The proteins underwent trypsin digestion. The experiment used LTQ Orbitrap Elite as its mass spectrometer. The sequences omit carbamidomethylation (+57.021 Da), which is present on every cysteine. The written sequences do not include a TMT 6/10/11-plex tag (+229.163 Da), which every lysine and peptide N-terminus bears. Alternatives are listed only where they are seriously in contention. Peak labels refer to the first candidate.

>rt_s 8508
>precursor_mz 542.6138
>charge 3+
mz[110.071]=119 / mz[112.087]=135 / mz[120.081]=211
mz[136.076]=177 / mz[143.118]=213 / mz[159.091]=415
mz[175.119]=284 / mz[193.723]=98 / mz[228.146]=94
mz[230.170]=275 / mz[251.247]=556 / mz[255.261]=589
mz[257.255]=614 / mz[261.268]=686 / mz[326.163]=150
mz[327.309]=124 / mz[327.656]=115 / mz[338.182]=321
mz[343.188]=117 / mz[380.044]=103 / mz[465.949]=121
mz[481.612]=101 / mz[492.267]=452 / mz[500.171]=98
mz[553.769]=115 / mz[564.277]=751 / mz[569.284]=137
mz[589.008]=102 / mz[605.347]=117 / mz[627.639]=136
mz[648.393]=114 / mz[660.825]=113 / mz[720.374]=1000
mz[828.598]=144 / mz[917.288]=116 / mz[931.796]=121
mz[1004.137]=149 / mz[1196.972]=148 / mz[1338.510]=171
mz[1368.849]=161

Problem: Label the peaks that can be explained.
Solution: 175.119 [y1] | 338.182 [y2] | 564.277 [y4] | 492.267 [b2] | 605.347 [b3] | 720.374 [b4] | 569.284 [WRPE internal] | 112.087 [R-NH3 immonium] | 120.081 [F immonium] | 136.076 [Y immonium] | 159.091 [W immonium] | 230.170 [whole tag]

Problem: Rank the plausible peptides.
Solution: FDLDWRPEYR (confidence 0.98)